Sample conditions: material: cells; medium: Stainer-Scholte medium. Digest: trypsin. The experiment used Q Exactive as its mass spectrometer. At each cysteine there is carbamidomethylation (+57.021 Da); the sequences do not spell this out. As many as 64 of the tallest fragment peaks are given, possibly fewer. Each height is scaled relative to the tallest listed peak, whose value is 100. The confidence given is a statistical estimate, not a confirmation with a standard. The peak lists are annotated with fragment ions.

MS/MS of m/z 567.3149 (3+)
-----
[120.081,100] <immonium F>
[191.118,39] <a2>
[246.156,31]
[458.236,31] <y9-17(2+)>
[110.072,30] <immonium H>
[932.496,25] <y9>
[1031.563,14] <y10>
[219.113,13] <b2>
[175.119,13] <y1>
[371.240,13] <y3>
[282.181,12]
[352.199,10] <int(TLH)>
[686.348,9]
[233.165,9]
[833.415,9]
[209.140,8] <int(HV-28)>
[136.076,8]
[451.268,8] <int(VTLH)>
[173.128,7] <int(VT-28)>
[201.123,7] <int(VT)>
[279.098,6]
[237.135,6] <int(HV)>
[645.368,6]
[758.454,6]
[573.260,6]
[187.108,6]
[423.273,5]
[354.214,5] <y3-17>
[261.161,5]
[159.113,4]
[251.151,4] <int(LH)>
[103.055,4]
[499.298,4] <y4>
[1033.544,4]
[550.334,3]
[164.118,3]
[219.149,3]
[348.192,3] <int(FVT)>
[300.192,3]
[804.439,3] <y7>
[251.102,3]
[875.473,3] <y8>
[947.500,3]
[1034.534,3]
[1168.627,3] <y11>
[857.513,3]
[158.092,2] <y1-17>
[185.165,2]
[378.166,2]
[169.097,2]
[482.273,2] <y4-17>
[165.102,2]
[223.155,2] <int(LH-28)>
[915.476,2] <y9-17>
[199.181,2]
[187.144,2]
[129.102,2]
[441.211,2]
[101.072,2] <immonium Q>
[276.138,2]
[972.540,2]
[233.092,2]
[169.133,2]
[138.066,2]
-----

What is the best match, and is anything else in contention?
AFVTLHVGAGTFQPVR
Confidence in the match: 0.99
Likely interfering peptide: VSLFIDPDAR (2+), giving 187.108 [b2], 246.156 [y2], 300.192 [b3], 573.260 [y5], 686.348 [y6], 833.415 [y7]